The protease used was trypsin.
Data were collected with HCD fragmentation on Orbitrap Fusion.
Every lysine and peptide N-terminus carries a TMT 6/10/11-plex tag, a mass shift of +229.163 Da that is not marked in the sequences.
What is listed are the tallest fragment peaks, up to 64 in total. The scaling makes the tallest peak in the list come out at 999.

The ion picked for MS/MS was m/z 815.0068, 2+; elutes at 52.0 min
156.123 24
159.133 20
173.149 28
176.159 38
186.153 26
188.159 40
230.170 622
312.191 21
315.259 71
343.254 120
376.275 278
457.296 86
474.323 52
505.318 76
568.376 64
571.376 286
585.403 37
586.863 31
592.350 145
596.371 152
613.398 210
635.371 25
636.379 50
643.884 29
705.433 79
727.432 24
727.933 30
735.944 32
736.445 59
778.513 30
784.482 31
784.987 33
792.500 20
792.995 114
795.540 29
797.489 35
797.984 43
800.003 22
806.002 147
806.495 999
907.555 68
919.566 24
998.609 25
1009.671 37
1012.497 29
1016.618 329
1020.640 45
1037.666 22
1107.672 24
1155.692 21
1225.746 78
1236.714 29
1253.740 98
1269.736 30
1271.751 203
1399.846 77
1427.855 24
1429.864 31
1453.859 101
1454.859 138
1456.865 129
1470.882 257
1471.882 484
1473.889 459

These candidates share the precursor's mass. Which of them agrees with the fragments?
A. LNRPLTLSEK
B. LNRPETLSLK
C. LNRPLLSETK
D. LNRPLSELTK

Select A (LNRPLTLSEK). Per candidate, the matched b and y ions number 13 for A, 9 for B, 10 for C and 10 for D.

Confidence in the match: 0.99
Explained peaks:
whole tag: 230.170
internal-PLT: 312.191
a1: 315.259
b1: 343.254
y1: 376.275
b2: 457.296
y2: 505.318
a3: 585.403
y8++: 586.863
y3: 592.350
b3-NH3: 596.371
b3: 613.398
y9-NH3++: 635.371
y9++: 643.884
y4: 705.433
precursor-H2O++: 806.002
b6-NH3: 907.555
y6: 919.566
y7-H2O: 998.609
a7: 1009.671
y7: 1016.618
b7-NH3: 1020.640
b7: 1037.666
b8-NH3: 1107.672
y8-NH3: 1155.692
a9: 1225.746
b9-NH3: 1236.714
b9: 1253.740
y9-NH3: 1269.736